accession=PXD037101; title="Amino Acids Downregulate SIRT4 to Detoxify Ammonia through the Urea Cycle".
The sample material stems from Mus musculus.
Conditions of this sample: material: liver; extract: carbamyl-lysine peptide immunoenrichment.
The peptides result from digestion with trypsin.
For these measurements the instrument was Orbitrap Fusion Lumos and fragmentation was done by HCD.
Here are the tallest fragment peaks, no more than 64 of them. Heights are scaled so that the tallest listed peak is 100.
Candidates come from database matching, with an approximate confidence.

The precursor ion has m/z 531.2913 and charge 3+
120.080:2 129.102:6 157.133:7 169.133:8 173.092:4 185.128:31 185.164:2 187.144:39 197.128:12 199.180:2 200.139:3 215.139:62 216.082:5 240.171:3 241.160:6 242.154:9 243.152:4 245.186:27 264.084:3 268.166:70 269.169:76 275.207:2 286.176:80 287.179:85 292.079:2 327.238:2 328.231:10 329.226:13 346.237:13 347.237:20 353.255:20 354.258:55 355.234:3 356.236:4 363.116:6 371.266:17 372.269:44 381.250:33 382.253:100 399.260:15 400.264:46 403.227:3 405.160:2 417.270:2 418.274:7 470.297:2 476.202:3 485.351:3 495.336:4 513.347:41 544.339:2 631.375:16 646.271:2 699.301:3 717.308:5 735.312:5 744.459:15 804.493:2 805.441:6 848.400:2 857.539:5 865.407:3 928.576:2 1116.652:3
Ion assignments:
631.375	y6
744.459	y7
328.231	y3-H2O
129.102	y1-H2O
363.116	b3
717.308	b7-H2O
857.539	y8
735.312	b7
264.084	a2
1116.652	y11
476.202	b4
275.207	y2
928.576	y9
848.400	b8
292.079	b2
646.271	b6-H2O
Plausible peptides:
1) C[+57.0215]MALSTAILVGEAKK - 90%
Error: +3.0 ppm
Bonds covered: 8 of 14
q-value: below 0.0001
From protein: Methylmalonate-semialdehyde/malonate-semialdehyde dehydrogenase [acylating], mitochondrial (Aldh6a1, Q9EQ20)
Protein positions: 317-331
Protein's organism: Mus musculus
Order not shown by the fragments: C1-M2, S5-T6, V10-A13